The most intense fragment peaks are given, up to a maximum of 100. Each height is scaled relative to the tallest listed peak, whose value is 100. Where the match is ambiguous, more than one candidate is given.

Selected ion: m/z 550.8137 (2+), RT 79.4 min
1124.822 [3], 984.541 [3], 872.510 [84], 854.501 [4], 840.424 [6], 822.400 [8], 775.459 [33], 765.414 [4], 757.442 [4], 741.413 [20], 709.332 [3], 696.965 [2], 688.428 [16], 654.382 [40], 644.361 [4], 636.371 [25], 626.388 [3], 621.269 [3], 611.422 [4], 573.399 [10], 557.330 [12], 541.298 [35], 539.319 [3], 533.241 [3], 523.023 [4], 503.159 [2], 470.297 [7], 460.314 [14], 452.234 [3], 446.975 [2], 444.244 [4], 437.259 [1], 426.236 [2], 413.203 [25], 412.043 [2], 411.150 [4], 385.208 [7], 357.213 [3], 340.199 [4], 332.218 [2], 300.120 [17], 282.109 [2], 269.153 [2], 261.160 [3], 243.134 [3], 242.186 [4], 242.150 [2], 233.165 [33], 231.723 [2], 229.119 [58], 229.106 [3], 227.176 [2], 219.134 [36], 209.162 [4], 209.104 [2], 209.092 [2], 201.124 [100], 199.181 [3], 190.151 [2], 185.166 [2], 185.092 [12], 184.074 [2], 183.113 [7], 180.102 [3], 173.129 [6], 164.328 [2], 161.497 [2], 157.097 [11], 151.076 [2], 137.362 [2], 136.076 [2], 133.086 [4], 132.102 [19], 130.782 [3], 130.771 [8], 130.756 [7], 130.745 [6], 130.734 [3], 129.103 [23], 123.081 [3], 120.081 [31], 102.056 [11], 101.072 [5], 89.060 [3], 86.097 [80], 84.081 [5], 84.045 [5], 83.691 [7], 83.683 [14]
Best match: VEPSDLKISL
Chance of being right: 99%
Modified residues: none | Calculated mass: 1099.6125 Da | Precursor mass error: +0.3 ppm | Matched intensity: 66% | Protein match: Glycogen phosphorylase, liver form (PYGL, P06737)
Fragment ions: 201.12 is a2 | 872.51 is y8 | 86.10 is L/I immonium | 229.12 is b2 | 654.38 is internal PSDLKI | 219.13 is y2 | 541.30 is internal PSDLK | 775.46 is y7 | 413.20 is b4 | 132.10 is y1 | 300.12 is internal PSD | 688.43 is y6 | 460.31 is y4 | 185.09 is internal PS | 102.06 is E immonium | 157.10 is internal PS-CO | 573.40 is y5 | 385.21 is b7++ | 470.30 is internal DLKI | 84.05 is E-H2O immonium | 84.08 is K-NH3 immonium | 854.50 is y8-H2O | 242.19 is internal LK | 444.24 is internal SDLK | 757.44 is y7-H2O | 357.21 is internal DLK | 332.22 is y3 | 282.11 is internal PSD-H2O

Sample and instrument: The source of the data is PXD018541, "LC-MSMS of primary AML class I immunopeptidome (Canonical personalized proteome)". Sample organism: Homo sapiens. Sample conditions: material: leukemic blasts; clinical group: acute myeloid leukemia; extract: MHC class I peptides. The spectra come from peptides that were not subjected to protease digestion. Spectra were acquired on Q Exactive HF.